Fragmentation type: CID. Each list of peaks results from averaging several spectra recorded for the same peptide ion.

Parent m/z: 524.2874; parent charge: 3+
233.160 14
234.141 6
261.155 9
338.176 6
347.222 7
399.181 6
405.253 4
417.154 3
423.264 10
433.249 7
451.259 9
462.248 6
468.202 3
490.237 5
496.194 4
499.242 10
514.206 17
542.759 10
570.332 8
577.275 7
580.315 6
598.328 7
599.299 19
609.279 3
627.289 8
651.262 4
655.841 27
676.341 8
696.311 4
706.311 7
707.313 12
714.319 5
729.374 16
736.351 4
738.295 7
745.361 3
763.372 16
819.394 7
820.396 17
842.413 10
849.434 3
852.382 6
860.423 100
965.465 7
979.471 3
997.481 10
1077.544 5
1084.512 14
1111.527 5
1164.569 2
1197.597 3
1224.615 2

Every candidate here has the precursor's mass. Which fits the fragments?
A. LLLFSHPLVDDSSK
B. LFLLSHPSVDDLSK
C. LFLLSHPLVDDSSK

Choice B (LFLLSHPSVDDLSK). Count of matched b and y ions: 8 for A, 17 for B and 12 for C.

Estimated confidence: 99%
Ion assignments:
233.160	a(2)
234.141	y(2)
261.155	b(2)
338.176	int LSH
347.222	y(3)
399.181	int PSVD
417.154	int SVDD
451.259	int LLSH
462.248	y(4)
490.237	y(9)-H2O++
499.242	y(9)++
514.206	int PSVDD
542.759	y(10)++
577.275	y(5)
599.299	y(11)++
627.289	int PSVDDL
655.841	y(12)++
676.341	y(6)
729.374	y(13)++
745.361	y(7)-H2O
763.372	y(7)
842.413	y(8)-H2O
860.423	y(8)
979.471	y(9)-H2O
997.481	y(9)
1084.512	y(10)
1197.597	y(11)
1224.615	b(11)